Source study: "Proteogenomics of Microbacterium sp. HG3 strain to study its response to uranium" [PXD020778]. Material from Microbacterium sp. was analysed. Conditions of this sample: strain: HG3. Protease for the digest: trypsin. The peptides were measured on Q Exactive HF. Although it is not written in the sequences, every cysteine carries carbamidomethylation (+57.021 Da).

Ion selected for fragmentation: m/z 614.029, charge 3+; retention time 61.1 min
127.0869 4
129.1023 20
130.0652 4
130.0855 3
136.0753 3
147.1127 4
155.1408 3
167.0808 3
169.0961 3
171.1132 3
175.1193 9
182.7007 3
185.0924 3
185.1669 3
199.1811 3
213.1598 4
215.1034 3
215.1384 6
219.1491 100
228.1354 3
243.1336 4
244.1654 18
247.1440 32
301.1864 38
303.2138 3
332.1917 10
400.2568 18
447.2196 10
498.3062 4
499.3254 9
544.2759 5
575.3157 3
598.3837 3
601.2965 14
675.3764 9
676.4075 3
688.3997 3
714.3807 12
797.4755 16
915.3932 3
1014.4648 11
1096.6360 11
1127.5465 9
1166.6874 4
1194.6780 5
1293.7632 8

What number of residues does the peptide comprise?
17 amino acid residues.

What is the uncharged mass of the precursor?
Evaluating 3 × (m/z − 1.00728) gives 1839.065 Da.

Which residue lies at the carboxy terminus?
Lysine, written K.

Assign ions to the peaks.
147.1127 (y1+ +K) | 244.1654 (y2+ +P) | 301.1864 (y3+ +G) | 400.2568 (y4+ +V) | 499.3254 (y5+ +V) | 1096.6360 (y11+) | 676.4075 (y13++ +VR) | 797.4755 (y15++ +LE) | 247.1440 (b2+ +FV) | 129.1023 (y1-H2O+) | 130.0855 (y1-NH3+) | 219.1491 (a2+) | 185.1669 (int. VL-CO) | 213.1598 (int. VL) | 215.1384 (int. LE-CO) | 243.1336 (int. LE) | 498.3062 (int. LEVR)

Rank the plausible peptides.
FVLEVRPVSNTVVVGPK
Confidence in the match: 99%

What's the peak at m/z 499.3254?
m/z: 499.3254 | Ion: y5+ | Description: the last 5 residues (VVGPK), charge 1+

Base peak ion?
For m/z 219.1491, the assignment is a2+: the first 2 residues (FV), charge 1+, minus CO.

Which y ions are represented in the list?
y1, y2, y3, y4, y5, y11, y13 and y15.

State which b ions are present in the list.
b2.